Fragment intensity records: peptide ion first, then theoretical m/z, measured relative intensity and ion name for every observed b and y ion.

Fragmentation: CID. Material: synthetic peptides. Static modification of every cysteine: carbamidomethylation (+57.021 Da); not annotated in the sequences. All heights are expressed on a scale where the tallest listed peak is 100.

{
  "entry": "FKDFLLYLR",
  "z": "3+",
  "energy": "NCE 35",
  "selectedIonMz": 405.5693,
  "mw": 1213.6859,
  "mass_to_charge": [144.61, 175.12, 226.14, 276.17, 282.68, 288.20, 326.18, 339.22, 382.72, 391.20, 451.27, 464.25, 470.27, 520.79, 534.32, 538.27, 564.35, 651.35, 677.43, 764.43, 927.50],
  "ab": [1, 2, 16, 1, 35, 22, 33, 1, 74, 1, 100, 12, 1, 1, 1, 4, 44, 33, 1, 8, 1],
  "assignment": ["y(2)++", "y(1)", "y(3)++", "b(2)", "y(4)++", "y(2)", "b(5)++", "y(5)++", "b(6)++", "b(3)", "y(3)", "b(7)++", "y(7)++", "b(8)++", "y(8)++", "b(4)", "y(4)", "b(5)", "y(5)", "b(6)", "b(7)"]
}

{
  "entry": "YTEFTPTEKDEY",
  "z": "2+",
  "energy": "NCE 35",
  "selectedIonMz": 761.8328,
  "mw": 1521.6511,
  "mass_to_charge": [265.12, 311.12, 392.67, 394.16, 426.15, 441.20, 491.72, 541.23, 549.26, 554.25, 565.26, 606.77, 629.78, 642.28, 671.30, 680.30, 683.29, 784.34, 840.38, 881.39, 969.42, 982.44, 1097.52, 1129.50, 1212.54, 1258.55, 1341.58, 1359.60],
  "ab": [6, 1, 1, 7, 1, 2, 1, 9, 1, 9, 1, 18, 3, 19, 48, 3, 4, 2, 1, 100, 4, 36, 3, 15, 9, 13, 14, 1],
  "assignment": ["b(2)", "y(2)", "y(6)++", "b(3)", "y(3)", "y(7)++", "y(8)++", "b(4)", "b(9)++", "y(4)", "y(9)++", "b(10)++", "y(10)++", "b(5)", "b(11)++", "y(11)++", "y(5)", "y(6)", "b(7)", "y(7)", "b(8)", "y(8)", "b(9)", "y(9)", "b(10)", "y(10)", "b(11)", "y(11)"]
}

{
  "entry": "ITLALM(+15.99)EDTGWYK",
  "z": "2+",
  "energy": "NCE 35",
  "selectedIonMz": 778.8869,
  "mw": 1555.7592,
  "mass_to_charge": [310.18, 328.22, 399.26, 449.70, 496.26, 512.34, 523.22, 553.28, 579.76, 615.28, 654.32, 659.38, 671.82, 722.34, 788.42, 898.39, 903.45, 1004.50, 1045.43, 1061.52, 1158.51, 1229.55, 1247.60, 1342.63, 1410.66, 1443.68],
  "ab": [45, 3, 22, 1, 14, 11, 1, 25, 13, 6, 28, 10, 100, 24, 3, 50, 17, 7, 100, 8, 77, 73, 30, 22, 18, 2],
  "assignment": ["y(2)", "b(3)", "b(4)", "y(7)++", "y(3)", "b(5)", "y(8)++", "y(4)", "y(9)++", "y(10)++", "y(5)", "b(6)", "y(11)++", "y(12)++", "b(7)", "y(7)", "b(8)", "b(9)", "y(8)", "b(10)", "y(9)", "y(10)", "b(11)", "y(11)", "b(12)", "y(12)"]
}

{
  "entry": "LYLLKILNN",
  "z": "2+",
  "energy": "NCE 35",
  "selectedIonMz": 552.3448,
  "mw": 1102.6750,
  "mass_to_charge": [247.10, 277.15, 316.21, 357.73, 360.19, 372.75, 390.24, 414.27, 429.30, 473.27, 486.32, 495.80, 503.32, 601.37, 631.42, 714.45, 744.50, 827.53, 857.59, 971.63, 990.60],
  "ab": [16, 70, 1, 1, 5, 1, 42, 7, 2, 10, 10, 6, 27, 30, 6, 40, 13, 100, 74, 8, 4],
  "assignment": ["y(2)", "b(2)", "b(5)++", "y(6)++", "y(3)", "b(6)++", "b(3)", "y(7)++", "b(7)++", "y(4)", "b(8)++", "y(8)++", "b(4)", "y(5)", "b(5)", "y(6)", "b(6)", "y(7)", "b(7)", "b(8)", "y(8)"]
}

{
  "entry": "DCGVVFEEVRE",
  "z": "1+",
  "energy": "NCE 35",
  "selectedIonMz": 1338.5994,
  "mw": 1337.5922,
  "mass_to_charge": [403.23, 432.15, 531.22, 532.27, 661.32, 678.29, 807.33, 808.38, 907.45, 936.38, 1006.52, 1035.45, 1063.54, 1191.55, 1223.57],
  "ab": [3, 1, 1, 3, 1, 1, 1, 1, 1, 1, 1, 1, 5, 8, 100],
  "assignment": ["y(3)", "b(4)", "b(5)", "y(4)", "y(5)", "b(6)", "b(7)", "y(6)", "y(7)", "b(8)", "y(8)", "b(9)", "y(9)", "b(10)", "y(10)"]
}

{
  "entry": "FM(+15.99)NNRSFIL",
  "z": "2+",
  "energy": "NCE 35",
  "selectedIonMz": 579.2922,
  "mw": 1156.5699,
  "mass_to_charge": [245.19, 295.11, 318.20, 340.15, 375.22, 383.67, 392.25, 409.15, 432.24, 457.20, 479.29, 513.74, 523.20, 635.39, 679.30, 749.43, 766.33, 863.47, 913.40, 1010.51, 1026.48],
  "ab": [8, 3, 1, 1, 1, 1, 1, 1, 1, 19, 1, 100, 2, 1, 7, 1, 4, 8, 29, 1, 5],
  "assignment": ["y(2)", "b(2)", "y(5)++", "b(5)++", "y(6)++", "b(6)++", "y(3)", "b(3)", "y(7)++", "b(7)++", "y(4)", "b(8)++", "b(4)", "y(5)", "b(5)", "y(6)", "b(6)", "y(7)", "b(7)", "y(8)", "b(8)"]
}

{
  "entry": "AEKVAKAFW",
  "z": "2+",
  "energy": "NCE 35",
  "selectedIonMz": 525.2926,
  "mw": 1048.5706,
  "mass_to_charge": [201.09, 205.10, 329.18, 349.71, 352.17, 361.21, 423.20, 423.25, 425.25, 428.25, 489.77, 499.29, 551.30, 622.33, 627.38, 698.42, 721.40, 845.49, 849.50, 978.54],
  "ab": [6, 16, 10, 1, 12, 1, 14, 14, 100, 34, 7, 16, 11, 62, 11, 10, 60, 32, 19, 1],
  "assignment": ["b(2)", "y(1)", "b(3)", "b(7)++", "y(2)", "y(6)++", "y(3)", "b(8)++", "y(7)++", "b(4)", "y(8)++", "b(5)", "y(4)", "y(5)", "b(6)", "b(7)", "y(6)", "b(8)", "y(7)", "y(8)"]
}

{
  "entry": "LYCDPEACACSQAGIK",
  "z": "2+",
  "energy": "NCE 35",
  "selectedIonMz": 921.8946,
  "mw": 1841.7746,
  "mass_to_charge": [277.15, 317.22, 388.26, 417.71, 437.19, 516.31, 533.24, 552.21, 603.35, 646.29, 649.27, 703.81, 763.38, 778.31, 783.82, 834.41, 849.34, 865.35, 994.44, 1009.38, 1065.48, 1080.41, 1194.52, 1240.44, 1291.58, 1327.48, 1406.60, 1455.53, 1526.57, 1566.63, 1583.59, 1696.68],
  "ab": [7, 3, 6, 2, 10, 4, 1, 31, 16, 18, 4, 4, 25, 20, 58, 65, 25, 16, 46, 21, 27, 14, 8, 11, 100, 2, 32, 6, 8, 6, 2, 6],
  "assignment": ["b(2)", "y(3)", "y(4)", "y(8)++", "b(3)", "y(5)", "y(10)++", "b(4)", "y(6)", "y(12)++", "b(5)", "y(13)++", "y(7)", "b(6)", "y(14)++", "y(8)", "b(7)", "y(15)++", "y(9)", "b(8)", "y(10)", "b(9)", "y(11)", "b(10)", "y(12)", "b(11)", "y(13)", "b(12)", "b(13)", "y(14)", "b(14)", "b(15)"]
}

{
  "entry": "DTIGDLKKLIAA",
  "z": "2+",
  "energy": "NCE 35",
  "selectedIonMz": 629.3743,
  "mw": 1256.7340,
  "mass_to_charge": [217.08, 274.18, 330.17, 372.20, 378.77, 387.19, 387.26, 436.25, 436.28, 464.79, 492.79, 502.21, 515.36, 521.34, 549.33, 571.86, 584.85, 615.30, 643.45, 743.39, 756.53, 871.49, 871.56, 928.58, 984.57, 1041.67, 1097.66, 1142.71, 1168.69],
  "ab": [13, 5, 7, 1, 6, 14, 14, 4, 4, 40, 12, 17, 21, 56, 100, 89, 44, 14, 20, 5, 31, 27, 27, 48, 25, 7, 21, 1, 1],
  "assignment": ["b(2)", "y(3)", "b(3)", "b(7)++", "y(7)++", "b(4)", "y(4)", "b(8)++", "y(8)++", "y(9)++", "b(9)++", "b(5)", "y(5)", "y(10)++", "b(10)++", "y(11)++", "b(11)++", "b(6)", "y(6)", "b(7)", "y(7)", "b(8)", "y(8)", "y(9)", "b(9)", "y(10)", "b(10)", "y(11)", "b(11)"]
}

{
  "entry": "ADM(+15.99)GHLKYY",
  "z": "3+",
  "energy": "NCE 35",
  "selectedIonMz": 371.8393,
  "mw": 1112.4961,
  "mass_to_charge": [182.08, 187.07, 237.12, 264.60, 293.67, 321.14, 385.19, 390.71, 391.13, 464.22, 466.72, 473.24, 521.74, 528.19, 586.32, 641.27, 723.38, 769.37, 780.40],
  "ab": [20, 8, 1, 5, 5, 3, 2, 13, 13, 73, 32, 5, 100, 9, 5, 1, 1, 1, 1],
  "assignment": ["y(1)", "b(2)", "y(3)++", "b(5)++", "y(4)++", "b(6)++", "b(7)++", "y(6)++", "b(4)", "y(7)++", "b(8)++", "y(3)", "y(8)++", "b(5)", "y(4)", "b(6)", "y(5)", "b(7)", "y(6)"]
}

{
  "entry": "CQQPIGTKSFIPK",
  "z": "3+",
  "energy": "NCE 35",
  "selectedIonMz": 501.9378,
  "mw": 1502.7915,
  "mass_to_charge": [147.11, 179.13, 244.17, 289.10, 296.18, 357.25, 360.23, 417.16, 439.26, 457.23, 495.80, 514.21, 544.33, 574.28, 591.35, 608.36, 627.29, 630.82, 672.39, 679.35, 684.31, 719.45, 785.36, 820.49, 877.51, 913.46, 1147.56],
  "ab": [3, 2, 20, 13, 1, 6, 8, 15, 21, 2, 100, 3, 77, 7, 11, 33, 7, 33, 8, 7, 3, 4, 4, 2, 6, 1, 1],
  "assignment": ["y(1)", "y(3)++", "y(2)", "b(2)", "y(5)++", "y(3)", "y(6)++", "b(3)", "y(8)++", "b(8)++", "y(9)++", "b(4)", "y(10)++", "b(10)++", "y(5)", "y(11)++", "b(5)", "b(11)++", "y(12)++", "b(12)++", "b(6)", "y(6)", "b(7)", "y(7)", "y(8)", "b(8)", "b(10)"]
}